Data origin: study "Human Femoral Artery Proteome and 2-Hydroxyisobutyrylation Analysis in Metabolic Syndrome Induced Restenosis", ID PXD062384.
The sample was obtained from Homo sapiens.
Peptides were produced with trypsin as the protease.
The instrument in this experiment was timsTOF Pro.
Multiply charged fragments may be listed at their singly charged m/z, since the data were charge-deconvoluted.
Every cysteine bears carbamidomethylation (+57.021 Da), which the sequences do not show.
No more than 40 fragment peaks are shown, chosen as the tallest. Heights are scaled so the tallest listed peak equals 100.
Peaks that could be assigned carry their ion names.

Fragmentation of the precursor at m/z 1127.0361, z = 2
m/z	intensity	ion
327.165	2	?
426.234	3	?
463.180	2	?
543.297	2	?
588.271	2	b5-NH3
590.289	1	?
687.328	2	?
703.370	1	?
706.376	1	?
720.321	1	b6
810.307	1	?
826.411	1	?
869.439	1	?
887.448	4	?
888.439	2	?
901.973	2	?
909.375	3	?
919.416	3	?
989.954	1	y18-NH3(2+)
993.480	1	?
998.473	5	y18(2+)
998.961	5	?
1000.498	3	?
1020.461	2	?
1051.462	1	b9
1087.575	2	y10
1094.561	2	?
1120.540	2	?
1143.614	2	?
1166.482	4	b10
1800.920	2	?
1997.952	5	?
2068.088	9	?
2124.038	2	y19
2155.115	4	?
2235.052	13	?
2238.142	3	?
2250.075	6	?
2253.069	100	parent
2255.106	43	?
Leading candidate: EKPSYDTETDPSEGLMNVLK
Certainty: 0.90
Mods: none
Molecular formula: C96H153N23O37S
Calculated mass: 2252.0518 Da
Share of listed intensity explained: 47%
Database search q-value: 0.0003
From protein: Calcyclin-binding protein (CACYBP, Q9HB71)
Species: Homo sapiens
Precursor neutral mass: 2252.058 Da
Stretches of unproven order: P3-D6, T7-T9, P11-K20